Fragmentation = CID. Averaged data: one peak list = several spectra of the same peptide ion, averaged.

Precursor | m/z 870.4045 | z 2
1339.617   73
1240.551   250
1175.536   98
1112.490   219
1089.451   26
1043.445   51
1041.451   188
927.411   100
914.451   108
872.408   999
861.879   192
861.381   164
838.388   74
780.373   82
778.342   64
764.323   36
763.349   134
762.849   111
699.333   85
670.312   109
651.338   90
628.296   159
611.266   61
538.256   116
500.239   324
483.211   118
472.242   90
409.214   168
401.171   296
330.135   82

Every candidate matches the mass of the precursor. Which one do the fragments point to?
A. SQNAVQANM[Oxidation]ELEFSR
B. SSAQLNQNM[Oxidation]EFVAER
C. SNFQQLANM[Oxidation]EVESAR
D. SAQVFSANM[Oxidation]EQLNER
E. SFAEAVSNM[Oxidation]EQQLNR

Answer A: SQNAVQANM[Oxidation]ELEFSR. b and y ions matched to peaks: 17 for A, 0 for B, 0 for C, 0 for D and 0 for E.

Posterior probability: 0.99
Labelled peaks: 330.135 = b3, 401.171 = b4, 409.214 = y3, 472.242 = a5, 483.211 = b5-NH3, 500.239 = b5, 538.256 = y4, 611.266 = b6-NH3, 628.296 = b6, 651.338 = y5, 670.312 = y11++, 699.333 = b7, 762.849 = y13++, 763.349 = y6-NH3, 780.373 = y6, 838.388 = parent-CH4SO++, 861.381 = parent-H2O++, 861.879 = parent-NH3++, 927.411 = y7, 1041.451 = y8, 1089.451 = b10, 1112.490 = y9, 1240.551 = y10, 1339.617 = y11